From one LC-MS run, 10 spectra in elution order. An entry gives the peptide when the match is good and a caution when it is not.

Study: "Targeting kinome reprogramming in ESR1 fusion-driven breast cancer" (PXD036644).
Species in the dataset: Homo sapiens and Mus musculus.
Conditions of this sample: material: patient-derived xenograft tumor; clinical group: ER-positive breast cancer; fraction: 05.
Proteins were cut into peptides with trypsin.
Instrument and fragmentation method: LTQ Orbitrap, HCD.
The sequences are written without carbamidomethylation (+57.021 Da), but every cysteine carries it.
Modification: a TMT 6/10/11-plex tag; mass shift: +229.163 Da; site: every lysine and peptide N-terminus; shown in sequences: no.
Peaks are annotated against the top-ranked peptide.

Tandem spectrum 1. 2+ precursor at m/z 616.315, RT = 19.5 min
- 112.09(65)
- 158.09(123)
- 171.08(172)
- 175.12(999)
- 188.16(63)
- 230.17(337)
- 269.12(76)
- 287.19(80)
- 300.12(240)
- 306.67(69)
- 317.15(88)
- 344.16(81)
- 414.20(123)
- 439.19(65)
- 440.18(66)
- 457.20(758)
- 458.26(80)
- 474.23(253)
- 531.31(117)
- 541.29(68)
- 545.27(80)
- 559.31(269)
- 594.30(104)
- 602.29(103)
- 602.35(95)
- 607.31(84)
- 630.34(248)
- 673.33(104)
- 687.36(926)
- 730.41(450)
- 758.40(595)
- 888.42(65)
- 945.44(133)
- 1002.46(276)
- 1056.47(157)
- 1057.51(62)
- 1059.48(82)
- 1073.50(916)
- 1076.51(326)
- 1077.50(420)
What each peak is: 175.12 [y1 +R] | 474.23 [y4 +P(ox)GE] | 545.27 [y5 +A] | 602.29 [y6 +G] | 673.33 [y7 +A] | 888.42 [y10 +GGT] | 945.44 [y11 +G] | 287.19 [b1 +G] | 458.26 [b4 +GGG] | 559.31 [b5 +T] | 630.34 [b6 +A] | 687.36 [b7 +G] | 758.40 [b8 +A] | 1057.51 [b11 +P(ox)GE] | 158.09 [y1-NH3] | 344.16 [y3-NH3] | 457.20 [y4-NH3] | 541.29 [b5-H2O] | 531.31 [a5] | 602.35 [a6] | 730.41 [a8] | 607.31 [precursor-H2O 2+] | 171.08 [int. P(ox)G] | 300.12 [int. P(ox)GE] | 112.09 [R-NH3 immonium] | 230.17 [intact tag]
First choice: GGGGTAGAP(ox)GER
Assignment confidence: 75%
Competing matches: -
Observed mass: 1230.615 Da

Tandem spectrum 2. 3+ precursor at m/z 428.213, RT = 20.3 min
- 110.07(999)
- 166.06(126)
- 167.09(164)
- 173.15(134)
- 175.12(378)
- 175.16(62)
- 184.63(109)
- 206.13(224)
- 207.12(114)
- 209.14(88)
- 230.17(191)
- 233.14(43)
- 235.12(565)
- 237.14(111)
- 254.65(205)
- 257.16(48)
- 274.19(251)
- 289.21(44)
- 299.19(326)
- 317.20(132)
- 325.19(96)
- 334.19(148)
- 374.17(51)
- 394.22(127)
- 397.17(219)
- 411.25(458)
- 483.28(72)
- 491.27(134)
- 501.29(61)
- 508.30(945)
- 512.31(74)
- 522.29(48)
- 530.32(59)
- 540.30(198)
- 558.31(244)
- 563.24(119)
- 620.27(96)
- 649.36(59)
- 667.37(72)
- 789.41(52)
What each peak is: 175.12 [y1 +R] | 274.19 [y2 +V] | 411.25 [y3 +H] | 206.13 [y3 2+] | 508.30 [y4 +P] | 254.65 [y4 2+] | 789.41 [y7 +SGH] | 397.17 [b1 +S(ph)] | 257.16 [y2-NH3] | 394.22 [y3-NH3] | 491.27 [y4-NH3] | 483.28 [b3-H3PO4] | 563.24 [b3-H2O] | 540.30 [b4-H3PO4] | 620.27 [b4-H2O] | 207.12 [int. HP-CO] | 209.14 [int. HV-CO] | 235.12 [int. HP] | 237.14 [int. HV] | 334.19 [int. PHV] | 110.07 [H immonium] | 230.17 [intact tag]
First choice: S(ph)PSGHPHVR
Assignment confidence: 95%
Competing matches: -
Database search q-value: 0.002
Protein match: Palladin (PALLD, Q8WX93)
Observed mass: 1281.617 Da

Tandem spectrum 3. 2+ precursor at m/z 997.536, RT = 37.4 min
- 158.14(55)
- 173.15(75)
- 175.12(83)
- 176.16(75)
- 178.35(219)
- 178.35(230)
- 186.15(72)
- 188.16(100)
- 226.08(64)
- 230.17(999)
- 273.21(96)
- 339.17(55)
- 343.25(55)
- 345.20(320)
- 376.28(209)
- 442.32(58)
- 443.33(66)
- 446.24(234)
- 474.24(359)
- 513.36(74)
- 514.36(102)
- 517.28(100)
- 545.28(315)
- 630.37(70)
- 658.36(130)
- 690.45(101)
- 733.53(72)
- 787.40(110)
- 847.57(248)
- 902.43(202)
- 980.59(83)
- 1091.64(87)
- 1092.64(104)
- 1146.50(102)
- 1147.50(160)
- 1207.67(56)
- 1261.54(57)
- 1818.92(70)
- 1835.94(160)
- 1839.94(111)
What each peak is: 376.28 [y1 +K] | 733.53 [y2 +K] | 847.57 [y3 +N] | 1091.64 [y5 +ED] | 345.20 [b1 +D] | 474.24 [b2 +E] | 545.28 [b3 +A] | 658.36 [b4 +L] | 787.40 [b5 +E] | 902.43 [b6 +D] | 1146.50 [b8 +ED] | 446.24 [a2] | 517.28 [a3] | 630.37 [a4] | 230.17 [intact tag] | 1092.64 [y5 M+1] | 1147.50 [b8 M+1]
First choice: DEALEDEDNKK with an M+1 precursor
Assignment confidence: 99%
Competing matches: -
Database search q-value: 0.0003
Protein match: Eukaryotic translation initiation factor 2 subunit 2 (EIF2S2, P20042)
Observed mass: 1993.057 Da (M+1 peak)

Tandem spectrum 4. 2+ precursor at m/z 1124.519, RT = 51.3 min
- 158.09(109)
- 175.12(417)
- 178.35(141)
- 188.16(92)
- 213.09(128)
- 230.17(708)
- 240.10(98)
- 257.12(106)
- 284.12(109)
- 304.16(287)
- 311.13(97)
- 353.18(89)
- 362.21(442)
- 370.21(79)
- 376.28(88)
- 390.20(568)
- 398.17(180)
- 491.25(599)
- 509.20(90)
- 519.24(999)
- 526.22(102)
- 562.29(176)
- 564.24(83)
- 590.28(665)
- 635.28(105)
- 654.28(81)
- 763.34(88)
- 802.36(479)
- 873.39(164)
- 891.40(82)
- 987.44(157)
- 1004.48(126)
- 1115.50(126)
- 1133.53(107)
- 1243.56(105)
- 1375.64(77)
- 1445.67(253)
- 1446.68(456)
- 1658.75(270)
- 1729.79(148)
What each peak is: 175.12 [y1 +R] | 304.16 [y2 +E] | 564.24 [y4 +ME] | 635.28 [y5 +A] | 763.34 [y6 +Q] | 891.40 [y7 +Q] | 1004.48 [y8 +L] | 1445.67 [y12] | 390.20 [b1 +C] | 519.24 [b2 +E] | 590.28 [b3 +A] | 802.36 [b5 +PD] | 873.39 [b6 +A] | 987.44 [b7 +N] | 1115.50 [b8 +Q] | 1243.56 [b9 +Q] | 158.09 [y1-NH3] | 362.21 [a1] | 491.25 [a2] | 562.29 [a3] | 213.09 [int. PD] | 257.12 [int. QQ] | 284.12 [int. APD] | 370.21 [int. QQL] | 398.17 [int. PDAN] | 526.22 [int. PDANQ] | 654.28 [int. PDANQQ] | 230.17 [intact tag] | 1446.68 [y12 M+1]
First choice: CEAPDANQQLQQAMEER with an M+1 precursor
Assignment confidence: 90%
Competing matches: CEAPDANQQ(deam)LQQAMEER (5%)
Either deamidation, or the instrument picked a heavier isotope.
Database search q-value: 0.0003
Protein match: Golgin subfamily A member 2 (GOLGA2, Q08379)
Observed mass: 2247.023 Da (M+1 peak)

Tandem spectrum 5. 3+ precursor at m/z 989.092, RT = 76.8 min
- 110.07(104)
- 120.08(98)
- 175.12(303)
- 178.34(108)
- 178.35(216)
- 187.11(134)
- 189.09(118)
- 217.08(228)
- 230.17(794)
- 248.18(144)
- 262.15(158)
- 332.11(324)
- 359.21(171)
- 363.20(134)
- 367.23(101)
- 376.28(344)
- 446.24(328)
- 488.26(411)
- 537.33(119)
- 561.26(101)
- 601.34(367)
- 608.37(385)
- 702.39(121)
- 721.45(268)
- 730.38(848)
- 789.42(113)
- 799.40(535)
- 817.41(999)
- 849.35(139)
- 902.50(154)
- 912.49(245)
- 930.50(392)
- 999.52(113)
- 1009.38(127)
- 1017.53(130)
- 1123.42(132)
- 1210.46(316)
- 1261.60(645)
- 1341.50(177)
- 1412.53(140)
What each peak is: 175.12 [y1 +R] | 262.15 [y2 +S] | 363.20 [y3 +T] | 359.21 [b1 +E] | 488.26 [b2 +E] | 601.34 [b3 +L] | 730.38 [b4 +E] | 817.41 [b5 +S] | 930.50 [b6 +I] | 1017.53 [b7 +S] | 1261.60 [b9 +ED] | 1341.50 [y11-CH4SO] | 1412.53 [y12-CH4SO] | 799.40 [b5-H2O] | 912.49 [b6-H2O] | 999.52 [b7-H2O] | 702.39 [a4] | 789.42 [a5] | 902.50 [a6] | 189.09 [int. TS] | 217.08 [int. ES] | 332.11 [int. SED] | 230.17 [intact tag]
First choice: EELESISEDVQAM(ox)SNCCQDMTSR with an M+1 precursor
Assignment confidence: 80%
Competing matches: EELESISEDVQAMSNCCQDM(ox)TSR with an M+1 precursor (15%)
The fragments leave the site open.
Protein match: Conserved oligomeric Golgi complex subunit 6 (COG6, Q9Y2V7)
Observed mass: 2964.254 Da (M+1 peak)

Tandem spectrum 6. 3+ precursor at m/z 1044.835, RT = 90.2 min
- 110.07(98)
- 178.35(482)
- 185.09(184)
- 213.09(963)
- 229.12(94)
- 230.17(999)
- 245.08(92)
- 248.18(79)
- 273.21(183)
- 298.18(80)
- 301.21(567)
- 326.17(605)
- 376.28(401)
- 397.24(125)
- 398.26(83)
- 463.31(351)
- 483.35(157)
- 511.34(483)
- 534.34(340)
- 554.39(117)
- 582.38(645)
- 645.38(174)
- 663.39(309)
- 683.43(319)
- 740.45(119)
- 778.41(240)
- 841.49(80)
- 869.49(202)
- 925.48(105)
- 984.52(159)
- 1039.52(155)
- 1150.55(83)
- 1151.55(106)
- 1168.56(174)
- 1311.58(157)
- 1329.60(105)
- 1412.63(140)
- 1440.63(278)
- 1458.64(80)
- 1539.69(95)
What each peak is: nothing assigned
First choice: unidentified
Observed mass: 3131.483 Da

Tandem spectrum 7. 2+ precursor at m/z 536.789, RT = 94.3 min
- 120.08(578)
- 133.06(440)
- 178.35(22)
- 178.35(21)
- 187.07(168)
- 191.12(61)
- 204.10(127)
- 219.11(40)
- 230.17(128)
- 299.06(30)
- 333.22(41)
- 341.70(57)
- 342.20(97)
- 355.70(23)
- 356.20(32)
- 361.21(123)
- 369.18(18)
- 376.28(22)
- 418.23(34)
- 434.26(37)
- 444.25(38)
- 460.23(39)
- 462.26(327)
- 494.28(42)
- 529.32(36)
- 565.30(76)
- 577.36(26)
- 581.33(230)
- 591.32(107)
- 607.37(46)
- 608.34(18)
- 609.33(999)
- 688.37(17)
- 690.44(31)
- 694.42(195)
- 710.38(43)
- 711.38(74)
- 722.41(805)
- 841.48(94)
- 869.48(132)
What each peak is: 133.06 [y1 +N] | 204.10 [y2 +A] | 361.21 [b1 +M] | 462.26 [b2 +T] | 609.33 [b3 +F] | 722.41 [b4 +L] | 869.48 [b5 +F] | 187.07 [y2-NH3] | 444.25 [b2-H2O] | 591.32 [b3-H2O] | 333.22 [a1] | 434.26 [a2] | 581.33 [a3] | 694.42 [a4] | 841.48 [a5] | 191.12 [int. FA-CO] | 219.11 [int. FA] | 120.08 [F immonium] | 230.17 [intact tag]
First choice: MTFLFAN
Assignment confidence: 99%
Competing matches: -
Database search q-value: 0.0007
Observed mass: 1071.563 Da

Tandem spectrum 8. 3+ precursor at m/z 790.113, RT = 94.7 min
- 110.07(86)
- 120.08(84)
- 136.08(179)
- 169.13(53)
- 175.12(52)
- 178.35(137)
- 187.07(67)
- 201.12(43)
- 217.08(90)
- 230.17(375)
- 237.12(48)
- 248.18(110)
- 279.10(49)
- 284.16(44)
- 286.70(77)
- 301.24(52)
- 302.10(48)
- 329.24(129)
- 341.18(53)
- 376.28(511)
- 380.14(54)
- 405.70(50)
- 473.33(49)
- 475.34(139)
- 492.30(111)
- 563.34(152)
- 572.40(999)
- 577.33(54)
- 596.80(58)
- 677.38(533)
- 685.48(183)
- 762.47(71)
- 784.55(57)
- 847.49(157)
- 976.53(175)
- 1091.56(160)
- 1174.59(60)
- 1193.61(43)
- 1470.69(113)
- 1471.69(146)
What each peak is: 376.28 [y1 +K] | 475.34 [y2 +V] | 572.40 [y3 +P] | 286.70 [y3 2+] | 685.48 [y4 +I] | 784.55 [y5 +V] | 329.24 [b1 +V] | 492.30 [b2 +Y] | 563.34 [b3 +A] | 677.38 [b4 +N] | 847.49 [b6 +IG] | 976.53 [b7 +E] | 1091.56 [b8 +D] | 1470.69 [b11 +TYD] | 1174.59 [b9-H2O] | 301.24 [a1] | 187.07 [int. GE] | 217.08 [int. DT] | 279.10 [int. YD] | 302.10 [int. GED] | 380.14 [int. DTY] | 136.08 [Y immonium] | 230.17 [intact tag] | 1471.69 [b11 M+1]
First choice: VYANIGEDTYDIVIPVK with an M+1 precursor
Assignment confidence: 99%
Competing matches: -
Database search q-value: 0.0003
Observed mass: 2367.317 Da (M+1 peak)

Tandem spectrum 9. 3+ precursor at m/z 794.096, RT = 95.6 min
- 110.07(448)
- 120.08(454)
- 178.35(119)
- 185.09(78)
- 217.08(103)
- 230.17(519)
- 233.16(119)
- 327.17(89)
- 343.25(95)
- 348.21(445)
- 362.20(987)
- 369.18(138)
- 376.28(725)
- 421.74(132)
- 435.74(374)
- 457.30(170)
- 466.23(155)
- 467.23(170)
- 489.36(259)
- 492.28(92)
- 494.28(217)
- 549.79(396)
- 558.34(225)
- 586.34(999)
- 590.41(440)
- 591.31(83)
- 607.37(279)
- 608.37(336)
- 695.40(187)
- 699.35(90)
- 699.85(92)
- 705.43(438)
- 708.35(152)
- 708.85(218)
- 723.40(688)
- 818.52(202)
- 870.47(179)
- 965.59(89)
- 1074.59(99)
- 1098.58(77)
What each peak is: 376.28 [y1 +K] | 489.36 [y2 +I] | 590.41 [y3 +T] | 705.43 [y4 +D] | 818.52 [y5 +L] | 965.59 [y6 +F] | 343.25 [b1 +L] | 457.30 [b2 +N] | 586.34 [b3 +E] | 723.40 [b4 +H] | 362.20 [b4 2+] | 870.47 [b5 +F] | 435.74 [b5 2+] | 492.28 [b6 2+ +L] | 1098.58 [b7 +N(deam)] | 549.79 [b7 2+] | 708.35 [b10 2+ +TTD] | 591.31 [b8-H2O 2+] | 699.35 [b10-H2O 2+] | 558.34 [a3] | 695.40 [a4] | 217.08 [int. N(deam)T] | 110.07 [H immonium] | 120.08 [F immonium] | 230.17 [intact tag] | 699.85 [b10-H2O 2+ M+1] | 708.85 [b10 2+ M+1]
First choice: LNEHFLN(deam)TTDFLDTIK
Assignment confidence: 99%
Competing matches: -
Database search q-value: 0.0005
Observed mass: 2379.266 Da

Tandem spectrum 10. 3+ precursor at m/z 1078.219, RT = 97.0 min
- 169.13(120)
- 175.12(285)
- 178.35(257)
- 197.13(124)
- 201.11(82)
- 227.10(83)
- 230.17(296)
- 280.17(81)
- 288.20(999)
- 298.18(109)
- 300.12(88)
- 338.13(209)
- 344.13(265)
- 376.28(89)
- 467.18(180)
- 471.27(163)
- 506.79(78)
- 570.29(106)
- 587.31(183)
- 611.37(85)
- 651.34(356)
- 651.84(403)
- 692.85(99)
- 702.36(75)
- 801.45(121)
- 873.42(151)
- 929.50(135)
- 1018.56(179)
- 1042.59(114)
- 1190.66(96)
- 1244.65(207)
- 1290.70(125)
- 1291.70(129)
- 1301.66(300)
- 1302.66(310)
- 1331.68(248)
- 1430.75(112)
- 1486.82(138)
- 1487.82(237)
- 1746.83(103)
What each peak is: 175.12 [y1 +R] | 288.20 [y2 +L] | 587.31 [y5 +PSD] | 801.45 [y7 +TL] | 929.50 [y8 +Q] | 1042.59 [y9 +I] | 1290.70 [y11 +TF] | 1486.82 [y13 +PV] | 471.27 [b6 2+] | 506.79 [b7 2+ +A] | 1301.66 [b10 +SSD] | 651.34 [b10 2+] | 873.42 [b14 2+] | 570.29 [y5-NH3] | 611.37 [b3-NH3] | 692.85 [b11-H2O 2+] | 169.13 [int. PV-CO] | 197.13 [int. PV] | 280.17 [int. PVT-H2O] | 298.18 [int. PVT] | 300.12 [int. PSD] | 344.13 [int. PMD] | 230.17 [intact tag] | 651.84 [b10 2+ M+1] | 1291.70 [y11 M+1] | 1302.66 [b10 M+1] | 1487.82 [y13 M+1]
First choice: RELAQNASSDTPMDPVTFIQTLPSDLR with an M+1 precursor
Assignment confidence: 90%
Competing matches: -
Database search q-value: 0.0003
Observed mass: 3231.635 Da (M+1 peak)